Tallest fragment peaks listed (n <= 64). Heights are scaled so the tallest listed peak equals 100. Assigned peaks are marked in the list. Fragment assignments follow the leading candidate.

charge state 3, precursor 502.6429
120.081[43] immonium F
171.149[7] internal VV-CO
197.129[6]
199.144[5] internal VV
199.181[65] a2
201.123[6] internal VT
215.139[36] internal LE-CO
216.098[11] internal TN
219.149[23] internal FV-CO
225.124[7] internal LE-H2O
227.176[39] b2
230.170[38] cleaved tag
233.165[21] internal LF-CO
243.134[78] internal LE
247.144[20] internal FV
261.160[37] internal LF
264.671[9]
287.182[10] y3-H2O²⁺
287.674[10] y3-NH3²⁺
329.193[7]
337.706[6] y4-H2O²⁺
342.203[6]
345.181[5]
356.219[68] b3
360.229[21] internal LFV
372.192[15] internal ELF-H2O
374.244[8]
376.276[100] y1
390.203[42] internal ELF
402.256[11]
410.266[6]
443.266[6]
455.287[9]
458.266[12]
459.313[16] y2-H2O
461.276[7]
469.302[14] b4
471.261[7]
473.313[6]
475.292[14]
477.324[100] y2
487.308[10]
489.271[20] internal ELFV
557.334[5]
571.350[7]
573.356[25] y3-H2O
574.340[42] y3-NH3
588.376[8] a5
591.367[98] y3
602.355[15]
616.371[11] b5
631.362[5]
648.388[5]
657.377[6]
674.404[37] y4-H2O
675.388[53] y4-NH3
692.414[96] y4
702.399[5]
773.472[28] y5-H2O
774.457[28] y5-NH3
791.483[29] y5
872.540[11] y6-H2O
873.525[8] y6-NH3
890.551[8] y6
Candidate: ILELFVVTNTK[+229.1629]
Assignment confidence: secure
Runners-up: none
Elemental formula: C68[13C]4H121N14[15N]O19
Calculated mass: 1504.9068 Da
Precursor mass error: +0.1 ppm
Protein: Aldehyde oxidase 3 (Aox3, G3X982)
Organism: Mus musculus
Precursor neutral mass: 1504.907 Da
Residues whose order the peaks leave open: none

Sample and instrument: The sample under study is from Mus musculus. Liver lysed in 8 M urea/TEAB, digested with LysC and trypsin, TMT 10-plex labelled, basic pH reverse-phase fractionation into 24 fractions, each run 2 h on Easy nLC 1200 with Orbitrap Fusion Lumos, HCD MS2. Recorded for this sample: run type: fraction series; material: liver; genotype: Hlcs floxed; time: 24 h fasted; tmt mix: eGFP-injected control and iCre-injected Hlcs liver knockout; fraction: 12. enzyme=trypsin. Acquisition: HCD on Orbitrap Fusion Lumos.